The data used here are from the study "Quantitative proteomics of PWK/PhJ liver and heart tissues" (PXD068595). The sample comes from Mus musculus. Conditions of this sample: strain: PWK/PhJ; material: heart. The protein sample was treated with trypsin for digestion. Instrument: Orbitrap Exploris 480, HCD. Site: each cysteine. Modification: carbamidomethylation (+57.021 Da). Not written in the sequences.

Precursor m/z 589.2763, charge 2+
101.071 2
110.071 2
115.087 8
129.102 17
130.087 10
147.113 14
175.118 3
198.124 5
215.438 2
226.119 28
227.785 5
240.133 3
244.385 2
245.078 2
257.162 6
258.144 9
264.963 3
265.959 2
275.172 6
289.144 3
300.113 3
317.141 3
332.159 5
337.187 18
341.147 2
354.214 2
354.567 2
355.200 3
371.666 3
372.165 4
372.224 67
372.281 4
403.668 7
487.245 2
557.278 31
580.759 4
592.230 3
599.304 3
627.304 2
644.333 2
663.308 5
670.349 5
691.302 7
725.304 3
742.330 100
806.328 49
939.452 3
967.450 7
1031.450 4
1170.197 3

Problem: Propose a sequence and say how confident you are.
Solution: CRM(ox)QVDPQK
Confidence: 99%

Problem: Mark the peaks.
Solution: 101.071 Q immonium, 129.102 y1-H2O, 130.087 y1-NH3, 147.113 y1, 257.162 y2-H2O, 258.144 y2-NH3, 275.172 y2, 289.144 a2, 300.113 b2-NH3, 317.141 b2, 341.147 int. DPQ, 354.214 y3-H2O, 355.200 y3-NH3, 372.224 y3, 403.668 b6(2+), 487.245 y4, 557.278 parent-CH4SO(2+), 580.759 parent-NH3(2+), 592.230 b4, 627.304 b5-CH4SO, 663.308 a5, 691.302 b5, 742.330 b6-CH4SO, 806.328 b6, 1031.450 b8